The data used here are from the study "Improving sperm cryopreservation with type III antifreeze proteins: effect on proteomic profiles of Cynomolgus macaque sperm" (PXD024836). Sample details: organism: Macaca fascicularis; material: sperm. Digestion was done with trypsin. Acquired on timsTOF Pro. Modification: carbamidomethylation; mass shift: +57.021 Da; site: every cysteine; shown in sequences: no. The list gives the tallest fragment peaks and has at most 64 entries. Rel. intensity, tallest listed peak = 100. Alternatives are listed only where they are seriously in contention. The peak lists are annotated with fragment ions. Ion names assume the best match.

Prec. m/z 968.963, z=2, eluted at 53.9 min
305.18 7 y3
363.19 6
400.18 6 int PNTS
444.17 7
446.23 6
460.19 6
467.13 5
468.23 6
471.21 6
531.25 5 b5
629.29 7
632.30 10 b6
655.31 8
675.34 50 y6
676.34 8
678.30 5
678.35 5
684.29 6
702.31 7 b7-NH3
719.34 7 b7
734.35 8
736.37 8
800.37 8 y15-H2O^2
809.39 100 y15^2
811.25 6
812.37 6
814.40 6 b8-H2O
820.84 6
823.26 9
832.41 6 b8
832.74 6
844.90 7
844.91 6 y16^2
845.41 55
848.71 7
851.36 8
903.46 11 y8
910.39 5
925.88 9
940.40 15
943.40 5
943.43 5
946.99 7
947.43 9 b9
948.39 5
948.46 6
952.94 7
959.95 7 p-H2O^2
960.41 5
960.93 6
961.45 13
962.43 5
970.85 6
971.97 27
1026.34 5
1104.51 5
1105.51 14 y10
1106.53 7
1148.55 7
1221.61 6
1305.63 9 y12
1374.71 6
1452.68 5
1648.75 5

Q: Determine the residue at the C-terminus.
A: K (lysine).

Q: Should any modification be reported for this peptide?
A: Yes, report deamidation on N9.

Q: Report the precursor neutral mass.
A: In daltons, 1935.911, from (m/z − 1.00728) × 2.

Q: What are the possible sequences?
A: TFAPNTSLN[Deamidated]SLDPICSAK (0.98)